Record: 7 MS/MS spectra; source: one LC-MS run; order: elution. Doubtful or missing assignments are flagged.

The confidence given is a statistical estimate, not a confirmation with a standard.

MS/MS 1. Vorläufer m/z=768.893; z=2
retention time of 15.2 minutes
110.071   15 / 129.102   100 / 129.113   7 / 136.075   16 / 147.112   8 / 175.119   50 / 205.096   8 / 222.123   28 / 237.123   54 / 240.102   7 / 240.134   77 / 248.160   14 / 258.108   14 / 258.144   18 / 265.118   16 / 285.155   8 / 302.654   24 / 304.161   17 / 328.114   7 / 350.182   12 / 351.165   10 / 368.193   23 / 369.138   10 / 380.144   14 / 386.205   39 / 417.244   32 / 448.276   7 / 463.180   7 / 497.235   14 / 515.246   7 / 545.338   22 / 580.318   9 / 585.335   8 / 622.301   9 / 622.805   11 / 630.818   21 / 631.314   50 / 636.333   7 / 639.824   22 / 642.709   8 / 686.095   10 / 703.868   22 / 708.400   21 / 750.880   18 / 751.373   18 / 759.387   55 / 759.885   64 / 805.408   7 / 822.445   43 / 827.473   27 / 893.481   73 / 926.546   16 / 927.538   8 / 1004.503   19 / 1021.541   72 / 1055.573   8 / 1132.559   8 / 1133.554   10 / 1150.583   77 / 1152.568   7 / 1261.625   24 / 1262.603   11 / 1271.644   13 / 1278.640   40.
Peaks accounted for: y1 +R at 175.119; y2 +E at 304.161; y3 +L at 417.244; y4 +K at 545.338; y5 +Y at 708.400; y6 +N at 822.445; y7 +A at 893.481; y8 +Q at 1021.541; y9 +E at 1150.583; y10 +Q at 1278.640; y10 2+ at 639.824; y11 2+ +K at 703.868; b2 +EK at 258.144; b3 +Q at 386.205; b4 +E at 515.246; y9-NH3 at 1133.554; y10-NH3 at 1261.625; y10-H2O 2+ at 630.818; y10-NH3 2+ at 631.314; b2-H2O at 240.134; b3-H2O at 368.193; b4-H2O at 497.235; p-H2O 2+ at 759.387; p-NH3 2+ at 759.885; internal QE at 258.108; immonium R at 129.113; immonium Y at 136.075
Likeliest peptide: EKQEQANYKLER picked at isotope +1
Probability: 99%
Elemental formula: C65H106N20O23
Matched intensity: 62%
From protein: U1 small nuclear ribonucleoprotein 70 kDa (EmuJ_001019100, A0A068YGP8)

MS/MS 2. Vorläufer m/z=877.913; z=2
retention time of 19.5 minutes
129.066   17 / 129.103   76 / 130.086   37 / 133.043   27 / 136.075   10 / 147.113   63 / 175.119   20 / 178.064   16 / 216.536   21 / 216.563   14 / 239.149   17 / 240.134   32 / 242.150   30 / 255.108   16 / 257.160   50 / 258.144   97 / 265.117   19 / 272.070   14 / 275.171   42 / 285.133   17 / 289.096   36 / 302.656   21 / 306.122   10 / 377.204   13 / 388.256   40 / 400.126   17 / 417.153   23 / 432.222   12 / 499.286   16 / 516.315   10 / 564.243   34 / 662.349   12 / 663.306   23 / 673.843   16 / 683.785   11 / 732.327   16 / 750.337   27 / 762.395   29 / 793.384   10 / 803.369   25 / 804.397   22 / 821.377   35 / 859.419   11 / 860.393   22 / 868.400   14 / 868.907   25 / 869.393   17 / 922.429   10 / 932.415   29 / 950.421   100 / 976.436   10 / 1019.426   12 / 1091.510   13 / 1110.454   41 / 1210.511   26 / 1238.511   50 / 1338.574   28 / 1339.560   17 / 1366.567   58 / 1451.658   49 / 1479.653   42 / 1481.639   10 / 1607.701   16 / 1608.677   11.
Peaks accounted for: y1 +K at 147.113; y2 +Q at 275.171; y3 +L at 388.256; y4 +Q at 516.315; y6 +C(cam)Q at 804.397; y9 +SAE at 1091.510; y11 2+ +RV at 673.843; b4 at 564.243; b5 +V at 663.306; b6 +S at 750.337; b7 +A at 821.377; b8 +E at 950.421; b9 +C(cam) at 1110.454; b10 +Q at 1238.511; b11 +Q at 1366.567; b11 2+ at 683.785; b12 +L at 1479.653; b13 +Q at 1607.701; y1-H2O at 129.103; y1-NH3 at 130.086; y2-H2O at 257.160; y2-NH3 at 258.144; y4-NH3 at 499.286; b6-H2O at 732.327; b7-H2O at 803.369; b8-H2O at 932.415; a2 at 265.117; a7 at 793.384; a8 at 922.429; a10 at 1210.511; a11 at 1338.574; a12 at 1451.658; p-H2O 2+ at 868.400; p-NH3 2+ at 868.907; internal QL at 242.150; internal C(cam)Q at 289.096; internal C(cam)QQ at 417.153; immonium C(cam) at 133.043; immonium Y at 136.075
Likeliest peptide: EYDRVSAEC(cam)QQLQK picked at isotope +1
Probability: 99%
Elemental formula: C72H116N22O27S
Matched intensity: 76%
From protein: Endoplasmic reticulum transmembrane protein (EmuJ_000353300, A0A068Y220)

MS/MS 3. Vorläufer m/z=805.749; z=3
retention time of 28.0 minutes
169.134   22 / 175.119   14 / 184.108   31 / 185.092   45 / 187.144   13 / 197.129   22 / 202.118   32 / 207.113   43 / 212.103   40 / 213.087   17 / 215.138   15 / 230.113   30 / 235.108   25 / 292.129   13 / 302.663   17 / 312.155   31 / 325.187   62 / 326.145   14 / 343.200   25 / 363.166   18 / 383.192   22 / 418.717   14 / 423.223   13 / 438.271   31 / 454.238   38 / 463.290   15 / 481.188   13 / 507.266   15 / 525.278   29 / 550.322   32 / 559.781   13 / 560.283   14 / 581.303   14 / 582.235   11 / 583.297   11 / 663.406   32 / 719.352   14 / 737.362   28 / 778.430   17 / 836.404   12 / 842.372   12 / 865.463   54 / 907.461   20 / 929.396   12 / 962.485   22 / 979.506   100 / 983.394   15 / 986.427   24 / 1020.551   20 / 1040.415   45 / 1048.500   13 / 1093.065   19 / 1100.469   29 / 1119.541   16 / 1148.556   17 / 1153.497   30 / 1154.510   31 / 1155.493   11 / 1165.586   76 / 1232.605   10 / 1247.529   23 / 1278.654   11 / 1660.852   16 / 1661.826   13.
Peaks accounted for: y4 at 463.290; y5 +S at 550.322; y6 +I at 663.406; y7 +D at 778.430; y8 +S at 865.463; y9 +N at 979.506; y10 +W at 1165.586; y10 2+ at 583.297; y15 at 1660.852; y20 2+ at 1093.065; b2 +QT at 230.113; y9-NH3 at 962.485; y10-NH3 at 1148.556; b2-H2O at 212.103; b2-NH3 at 213.087; b7-NH3 at 737.362; b10-NH3 at 1048.500; b11-NH3 at 1119.541; b11-H2O 2+ at 559.781; b11-NH3 2+ at 560.283; a2 at 202.118; internal PV-CO at 169.134; internal PV at 197.129; internal PVD at 312.155; internal PNN at 326.145; internal APVD at 383.192; internal PNNK at 454.238; internal PNNKA at 525.278
Likeliest peptide: QTPNNKAPVDALWNSDISSTKK picked at isotope +1
Probability: 90%
Elemental formula: C104H168N30O36
Matched intensity: 51%
From protein: Activator of 90 kDa heat shock protein ATPase (EmuJ_000241900, A0A087W232)

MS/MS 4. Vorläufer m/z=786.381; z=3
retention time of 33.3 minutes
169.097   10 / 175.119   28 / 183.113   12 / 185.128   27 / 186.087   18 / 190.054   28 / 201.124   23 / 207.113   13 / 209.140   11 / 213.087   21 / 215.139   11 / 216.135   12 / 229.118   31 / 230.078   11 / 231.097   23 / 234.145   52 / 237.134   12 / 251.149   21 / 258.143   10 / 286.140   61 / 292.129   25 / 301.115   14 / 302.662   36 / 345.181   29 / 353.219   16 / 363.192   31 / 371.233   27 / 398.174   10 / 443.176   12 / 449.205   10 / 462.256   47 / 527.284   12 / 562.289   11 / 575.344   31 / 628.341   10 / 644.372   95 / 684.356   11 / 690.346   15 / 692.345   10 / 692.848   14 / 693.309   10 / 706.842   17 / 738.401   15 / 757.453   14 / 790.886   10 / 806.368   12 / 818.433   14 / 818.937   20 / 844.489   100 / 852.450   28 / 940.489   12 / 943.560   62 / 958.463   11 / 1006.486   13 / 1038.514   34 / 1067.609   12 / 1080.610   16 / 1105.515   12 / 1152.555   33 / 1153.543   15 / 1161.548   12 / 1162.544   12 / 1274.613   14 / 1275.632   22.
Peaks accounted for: y2 +SK at 234.145; y3 +E at 363.192; y4 +V at 462.256; y5 +L at 575.344; y6 +Y at 738.401; y7 +N at 852.450; y9 +GE at 1038.514; y10 +N at 1152.555; b2 +LD at 229.118; b3 +G at 286.140; b5 +LY at 562.289; b6 +Q at 690.346; b10 at 1105.515; y2-H2O at 216.135; y3-H2O at 345.181; b9-H2O at 958.463; a2 at 201.124; a3 at 258.143; internal NGE at 301.115; internal DGLY at 449.205
Likeliest peptide: LDGLYQGQTEVNGENYLVESK picked at isotope +1
Probability: 75%
Close rivals: LDGLYQGQTEVN(deam)GENYLVESK (prob. 20%)
Either deamidation, or the instrument picked a heavier isotope.
From protein: Large ribosomal subunit protein uL18 (EmuJ_000217700, A0A087W1E5)

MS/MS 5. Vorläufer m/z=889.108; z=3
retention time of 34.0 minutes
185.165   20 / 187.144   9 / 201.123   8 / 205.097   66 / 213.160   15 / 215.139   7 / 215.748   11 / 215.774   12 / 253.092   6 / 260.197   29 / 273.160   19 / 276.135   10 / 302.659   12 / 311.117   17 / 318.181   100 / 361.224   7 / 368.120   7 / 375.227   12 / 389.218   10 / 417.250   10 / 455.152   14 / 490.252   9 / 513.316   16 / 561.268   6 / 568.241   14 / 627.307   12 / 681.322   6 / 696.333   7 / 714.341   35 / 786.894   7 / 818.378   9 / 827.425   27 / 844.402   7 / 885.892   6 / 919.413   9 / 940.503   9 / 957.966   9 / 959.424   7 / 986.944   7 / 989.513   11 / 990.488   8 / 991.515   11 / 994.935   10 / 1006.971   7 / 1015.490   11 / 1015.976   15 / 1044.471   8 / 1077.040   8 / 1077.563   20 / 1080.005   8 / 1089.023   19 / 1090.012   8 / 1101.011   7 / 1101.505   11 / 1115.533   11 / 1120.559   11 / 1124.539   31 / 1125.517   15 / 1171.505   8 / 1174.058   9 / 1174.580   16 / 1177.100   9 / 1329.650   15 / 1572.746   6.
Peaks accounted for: y2 +LK at 260.197; y3 +D at 375.227; y4 +D at 490.252; y5 +H at 627.307; y6 +S at 714.341; y7 +I at 827.425; y8 +I at 940.503; y9 +H at 1077.563; y11 +HD at 1329.650; y13 +KD at 1572.746; y13 2+ at 786.894; y14 2+ +D at 844.402; y16 2+ +NI at 957.966; y17 2+ +D at 1015.490; y18 2+ +F at 1089.023; y19 2+ +A at 1124.539; y20 2+ +V at 1174.058; b2 +GF at 205.097; b3 +L at 318.181; b4 +V at 417.250; y6-H2O at 696.333; y10-H2O at 1174.580; y17-NH3 2+ at 1006.971; y18-H2O 2+ at 1080.005; y19-H2O 2+ at 1115.533; internal LV-CO at 185.165; internal IS at 201.123; internal LV at 213.160; internal DH at 253.092; internal DHD at 368.120; internal SHDD at 455.152
Likeliest peptide: GFLVAFDNIDKDHDHIISHDDLK picked at isotope +1
Probability: 99%
Elemental formula: C119H178N32O38
Matched intensity: 62%
From protein: Tegumental protein (A0A087VXJ4)

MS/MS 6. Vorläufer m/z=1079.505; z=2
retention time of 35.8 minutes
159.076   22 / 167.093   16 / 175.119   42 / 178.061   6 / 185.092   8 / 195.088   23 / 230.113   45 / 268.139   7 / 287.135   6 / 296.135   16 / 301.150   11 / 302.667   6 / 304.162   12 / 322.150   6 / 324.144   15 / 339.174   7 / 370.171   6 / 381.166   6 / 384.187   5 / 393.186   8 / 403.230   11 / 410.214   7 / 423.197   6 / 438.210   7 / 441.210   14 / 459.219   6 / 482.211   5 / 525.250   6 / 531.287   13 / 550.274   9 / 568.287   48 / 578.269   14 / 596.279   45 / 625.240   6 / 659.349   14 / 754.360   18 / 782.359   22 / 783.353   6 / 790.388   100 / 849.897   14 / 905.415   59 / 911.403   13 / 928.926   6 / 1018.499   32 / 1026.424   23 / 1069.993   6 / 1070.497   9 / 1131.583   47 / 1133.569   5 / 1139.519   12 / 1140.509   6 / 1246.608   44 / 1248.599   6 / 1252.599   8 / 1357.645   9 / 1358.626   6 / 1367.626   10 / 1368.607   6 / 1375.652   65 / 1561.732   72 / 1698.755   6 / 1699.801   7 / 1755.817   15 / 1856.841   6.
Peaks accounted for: y1 +R at 175.119; y2 +E at 304.162; y3 +V at 403.230; y4 +Q at 531.287; y5 +Q at 659.349; y6 +M at 790.388; y7 +D at 905.415; y8 +I at 1018.499; y9 +L at 1131.583; y10 +D at 1246.608; y11 +E at 1375.652; y12 +W at 1561.732; y13 2+ +H at 849.897; y14 +G at 1755.817; y15 2+ +T at 928.926; b2 +SA at 159.076; b3 +A at 230.113; b4 +A at 301.150; b6 +TG at 459.219; b7 +H at 596.279; b8 +W at 782.359; b9 +E at 911.403; b10 +D at 1026.424; b11 +L at 1139.519; b12 +I at 1252.599; b13 +D at 1367.626; y2-NH3 at 287.135; y11-H2O at 1357.645; y11-NH3 at 1358.626; b5-H2O at 384.187; b6-H2O at 441.210; b7-H2O at 578.269; a7 at 568.287; a8 at 754.360; p-H2O 2+ at 1069.993; p-NH3 2+ at 1070.497; internal GH-CO at 167.093; internal GH at 195.088; internal TGH at 296.135; internal HW at 324.144; internal GHW at 381.166; internal TGHW at 482.211
Likeliest peptide: SAAATGHWEDLIDMQQVER picked at isotope +1
Probability: 99%
Elemental formula: C91H141N27O32S
Matched intensity: 87%
From protein: Annexin (EmuJ_000041300, A0A087VX61)

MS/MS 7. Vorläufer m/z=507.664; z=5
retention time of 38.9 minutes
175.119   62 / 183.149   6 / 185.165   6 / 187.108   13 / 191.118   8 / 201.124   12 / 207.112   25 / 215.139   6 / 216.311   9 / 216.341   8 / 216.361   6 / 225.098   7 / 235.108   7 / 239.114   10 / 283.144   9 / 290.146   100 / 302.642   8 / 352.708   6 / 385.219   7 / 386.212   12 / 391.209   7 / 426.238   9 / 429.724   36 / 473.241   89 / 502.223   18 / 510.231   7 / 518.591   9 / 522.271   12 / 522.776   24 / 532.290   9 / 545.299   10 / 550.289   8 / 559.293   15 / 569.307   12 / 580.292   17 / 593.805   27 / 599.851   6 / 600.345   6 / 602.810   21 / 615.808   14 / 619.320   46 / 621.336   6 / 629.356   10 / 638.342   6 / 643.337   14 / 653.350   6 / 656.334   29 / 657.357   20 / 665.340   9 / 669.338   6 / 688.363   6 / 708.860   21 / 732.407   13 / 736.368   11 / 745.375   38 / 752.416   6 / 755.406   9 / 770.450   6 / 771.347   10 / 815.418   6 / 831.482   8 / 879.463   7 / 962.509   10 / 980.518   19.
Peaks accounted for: y1 +R at 175.119; y2 +D at 290.146; y4 +PD at 502.223; y6 2+ +LR at 386.212; y7 2+ +S at 429.724; y8 2+ +S at 473.241; y9 2+ +V at 522.776; y10 2+ +D at 580.292; y11 2+ +A at 615.808; y12 2+ +V at 665.340; y13 2+ +S at 708.860; y14 3+ +H at 518.591; b2 +SF at 235.108; b3 +R at 391.209; b5 +LD at 619.320; b6 +L at 732.407; b7 +F at 879.463; b8 +T at 980.518; b9 2+ +H at 559.293; b10 2+ +S at 602.810; b13 2+ +VAD at 745.375; y12-H2O 2+ at 656.334; b8-H2O at 962.509; b9-H2O 2+ at 550.289; b10-H2O 2+ at 593.805; b11-H2O 2+ at 643.337; b13-H2O 2+ at 736.368; a2 at 207.112; internal SV at 187.108; internal SL at 201.124; internal HS at 225.098; internal TH at 239.114; internal RLD at 385.219; internal FRLD at 532.290
Likeliest peptide: SFRLDLFTHSVADVSSLRPDDR picked at isotope +1
Probability: 99%
Elemental formula: C110H173N33O36
Matched intensity: 76%
From protein: F-actin-capping protein subunit alpha (EmuJ_000989000, A0A068YFS1)

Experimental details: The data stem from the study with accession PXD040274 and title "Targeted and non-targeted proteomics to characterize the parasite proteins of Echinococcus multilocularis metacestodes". The biological material was derived from Echinococcus multilocularis. Sample conditions: material: metacestode vesicle tissue; method: nanoLC C18, Q Exactive, data-dependent label-free. Proteolysis was carried out with trypsin. The data were collected using HCD fragmentation.